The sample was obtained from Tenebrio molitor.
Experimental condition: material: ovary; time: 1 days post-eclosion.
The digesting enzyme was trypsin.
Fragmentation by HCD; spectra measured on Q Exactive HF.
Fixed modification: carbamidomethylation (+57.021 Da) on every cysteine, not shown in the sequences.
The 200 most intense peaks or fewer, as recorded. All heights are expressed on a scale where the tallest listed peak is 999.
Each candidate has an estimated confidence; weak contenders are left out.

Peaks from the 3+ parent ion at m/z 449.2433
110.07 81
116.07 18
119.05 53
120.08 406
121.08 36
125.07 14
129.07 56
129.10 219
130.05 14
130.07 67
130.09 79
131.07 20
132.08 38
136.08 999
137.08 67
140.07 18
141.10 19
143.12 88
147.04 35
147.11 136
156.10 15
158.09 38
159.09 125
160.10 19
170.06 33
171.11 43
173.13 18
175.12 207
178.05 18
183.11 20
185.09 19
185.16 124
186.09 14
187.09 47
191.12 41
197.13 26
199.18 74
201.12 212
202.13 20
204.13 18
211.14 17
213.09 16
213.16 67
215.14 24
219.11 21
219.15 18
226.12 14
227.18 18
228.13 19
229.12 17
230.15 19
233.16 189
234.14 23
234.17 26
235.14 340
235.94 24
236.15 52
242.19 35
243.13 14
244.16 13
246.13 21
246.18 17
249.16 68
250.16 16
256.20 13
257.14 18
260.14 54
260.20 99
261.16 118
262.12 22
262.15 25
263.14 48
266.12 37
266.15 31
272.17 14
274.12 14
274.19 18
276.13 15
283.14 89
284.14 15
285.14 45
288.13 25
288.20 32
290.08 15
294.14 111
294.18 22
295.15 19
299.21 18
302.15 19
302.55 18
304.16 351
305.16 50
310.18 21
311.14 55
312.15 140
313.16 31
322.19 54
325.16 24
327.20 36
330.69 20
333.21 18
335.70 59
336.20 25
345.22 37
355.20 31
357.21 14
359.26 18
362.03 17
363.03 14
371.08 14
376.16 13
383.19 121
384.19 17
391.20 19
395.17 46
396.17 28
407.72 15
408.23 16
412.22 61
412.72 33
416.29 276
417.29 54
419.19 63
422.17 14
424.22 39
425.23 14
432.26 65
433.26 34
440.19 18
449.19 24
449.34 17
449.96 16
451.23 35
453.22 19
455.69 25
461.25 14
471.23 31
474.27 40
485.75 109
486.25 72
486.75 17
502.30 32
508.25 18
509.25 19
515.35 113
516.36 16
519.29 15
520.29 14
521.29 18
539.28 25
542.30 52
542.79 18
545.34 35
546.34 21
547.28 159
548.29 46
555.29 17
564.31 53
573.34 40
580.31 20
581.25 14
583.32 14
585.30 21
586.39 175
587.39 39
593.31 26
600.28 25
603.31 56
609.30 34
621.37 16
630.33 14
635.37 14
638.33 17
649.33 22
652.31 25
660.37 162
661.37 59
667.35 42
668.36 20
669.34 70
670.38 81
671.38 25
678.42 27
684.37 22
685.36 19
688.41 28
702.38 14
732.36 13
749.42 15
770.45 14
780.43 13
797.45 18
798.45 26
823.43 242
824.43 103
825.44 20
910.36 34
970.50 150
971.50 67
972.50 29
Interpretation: YVIFYIKDER
Posterior probability: 99%
Not ruled out: n/a
Molecular formula: C65H96N14O17
Calculated monoisotopic mass: 1344.7078 Da
Precursor mass error: +0.2 ppm
Matched intensity: 46%
Measured neutral mass: 1344.708 Da
Residues the ladder does not order: Y1-V2
Assigned peaks:
m/z 120.08: F immonium
m/z 121.08: F immonium M+1
m/z 136.08: Y immonium
m/z 137.08: Y immonium M+1
m/z 158.09: y1-NH3+
m/z 175.12: y1+
m/z 185.16: int(VI-CO)
m/z 213.16: int(VI)
m/z 233.16: int(IF-CO)
m/z 234.17: int(IF-CO) M+1
m/z 235.14: a2+
m/z 236.15: a2+ M+1
m/z 242.19: int(IK)
m/z 261.16: int(IF)
m/z 263.14: b2+
m/z 283.14: int(FY-CO)
m/z 304.16: y2+
m/z 305.16: y2+ M+1
m/z 311.14: int(FY)
m/z 330.69: y5++
m/z 357.21: int(IKD)
m/z 412.22: y6++
m/z 412.72: y6++ M+1
m/z 419.19: y3+
m/z 424.22: int(IFY)
m/z 425.23: int(IFY) M+1
m/z 485.75: y7++
m/z 486.25: int(IKDE)
m/z 542.30: y8++
m/z 542.79: y8++ M+1
m/z 547.28: y4+
m/z 548.29: y4+ M+1
m/z 583.32: y9-NH3++
m/z 660.37: y5+
m/z 661.37: y5+ M+1
m/z 823.43: y6+
m/z 824.43: y6+ M+1
m/z 825.44: y6+ M+2
m/z 970.50: y7+
m/z 971.50: y7+ M+1
m/z 972.50: y7+ M+2